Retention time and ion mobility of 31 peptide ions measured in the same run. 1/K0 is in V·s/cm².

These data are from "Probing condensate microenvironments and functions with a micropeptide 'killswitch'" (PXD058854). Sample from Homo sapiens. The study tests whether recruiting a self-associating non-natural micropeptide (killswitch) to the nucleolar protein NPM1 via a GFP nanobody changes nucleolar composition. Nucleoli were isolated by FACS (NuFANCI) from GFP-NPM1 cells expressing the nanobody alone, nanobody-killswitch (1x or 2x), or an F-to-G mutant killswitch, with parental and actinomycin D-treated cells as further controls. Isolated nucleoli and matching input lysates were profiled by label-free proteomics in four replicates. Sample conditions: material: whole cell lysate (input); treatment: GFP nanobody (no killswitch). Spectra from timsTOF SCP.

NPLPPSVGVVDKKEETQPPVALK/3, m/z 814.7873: 32.6 min, 1/K0 1.054
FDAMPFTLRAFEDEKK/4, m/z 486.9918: 44.0 min, 1/K0 0.759
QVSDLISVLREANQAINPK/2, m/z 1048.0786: 52.6 min, 1/K0 1.328
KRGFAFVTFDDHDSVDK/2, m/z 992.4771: 31.5 min, 1/K0 1.168
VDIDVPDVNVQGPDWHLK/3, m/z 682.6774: 44.6 min, 1/K0 0.855
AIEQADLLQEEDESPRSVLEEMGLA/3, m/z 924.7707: 57.2 min, 1/K0 1.019
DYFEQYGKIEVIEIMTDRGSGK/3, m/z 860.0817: 48.6 min, 1/K0 1.058
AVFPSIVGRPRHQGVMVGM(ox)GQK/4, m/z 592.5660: 28.4 min, 1/K0 0.872
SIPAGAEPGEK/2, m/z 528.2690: 14.6 min, 1/K0 0.840
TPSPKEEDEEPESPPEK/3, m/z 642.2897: 13.9 min, 1/K0 0.889
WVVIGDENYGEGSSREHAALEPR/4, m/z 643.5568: 33.3 min, 1/K0 0.946
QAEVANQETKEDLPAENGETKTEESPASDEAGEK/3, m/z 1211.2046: 19.6 min, 1/K0 1.162
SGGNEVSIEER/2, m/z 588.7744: 16.0 min, 1/K0 0.881
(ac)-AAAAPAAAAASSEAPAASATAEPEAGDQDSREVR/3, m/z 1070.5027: 29.1 min, 1/K0 1.158
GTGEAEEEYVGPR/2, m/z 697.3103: 18.6 min, 1/K0 0.956
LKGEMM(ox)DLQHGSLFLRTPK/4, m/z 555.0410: 37.4 min, 1/K0 0.832
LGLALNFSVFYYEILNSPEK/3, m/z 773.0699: 63.5 min, 1/K0 1.013
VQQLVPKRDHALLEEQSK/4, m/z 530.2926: 20.8 min, 1/K0 0.844
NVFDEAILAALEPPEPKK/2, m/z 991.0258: 55.4 min, 1/K0 1.265
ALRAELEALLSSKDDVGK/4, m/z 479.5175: 41.5 min, 1/K0 0.822
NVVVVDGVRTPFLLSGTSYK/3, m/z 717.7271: 46.0 min, 1/K0 0.969
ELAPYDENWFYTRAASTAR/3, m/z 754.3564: 41.2 min, 1/K0 1.002
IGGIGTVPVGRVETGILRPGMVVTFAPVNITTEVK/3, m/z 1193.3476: 55.6 min, 1/K0 1.320
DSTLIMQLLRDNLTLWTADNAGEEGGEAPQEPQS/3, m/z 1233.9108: 63.7 min, 1/K0 1.152
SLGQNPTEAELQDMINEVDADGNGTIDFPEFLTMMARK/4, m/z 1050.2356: 63.1 min, 1/K0 1.206
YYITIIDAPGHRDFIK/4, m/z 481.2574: 39.3 min, 1/K0 0.799
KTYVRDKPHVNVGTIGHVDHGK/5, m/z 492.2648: 15.7 min, 1/K0 0.829
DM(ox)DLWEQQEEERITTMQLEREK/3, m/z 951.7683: 38.1 min, 1/K0 1.107
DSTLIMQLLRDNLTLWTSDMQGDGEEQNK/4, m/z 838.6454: 63.7 min, 1/K0 0.983
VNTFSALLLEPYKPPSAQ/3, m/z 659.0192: 51.5 min, 1/K0 0.953
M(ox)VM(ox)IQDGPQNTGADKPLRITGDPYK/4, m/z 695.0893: 34.1 min, 1/K0 0.956